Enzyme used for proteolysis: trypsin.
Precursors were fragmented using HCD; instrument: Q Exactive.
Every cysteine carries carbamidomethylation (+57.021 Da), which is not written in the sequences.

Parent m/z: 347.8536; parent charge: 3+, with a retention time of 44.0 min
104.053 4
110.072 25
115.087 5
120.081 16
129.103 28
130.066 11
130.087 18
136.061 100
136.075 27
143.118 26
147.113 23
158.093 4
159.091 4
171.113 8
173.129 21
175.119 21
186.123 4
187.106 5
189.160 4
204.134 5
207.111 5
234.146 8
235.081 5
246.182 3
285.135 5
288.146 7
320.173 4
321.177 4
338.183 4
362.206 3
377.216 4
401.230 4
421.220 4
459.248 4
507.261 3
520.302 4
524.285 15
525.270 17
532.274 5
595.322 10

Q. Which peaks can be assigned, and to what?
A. y1 +K 147.11, y2 +S 234.15, y3 +S 321.18, y7^2 421.22, b3 +SIH 338.18, y1-18 129.10, y1-17 130.09, b3-18 320.17, a2 173.13, imm(H) 110.07, imm(F) 120.08

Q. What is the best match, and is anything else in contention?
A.
1) SIHFHVSSK - secure, 99%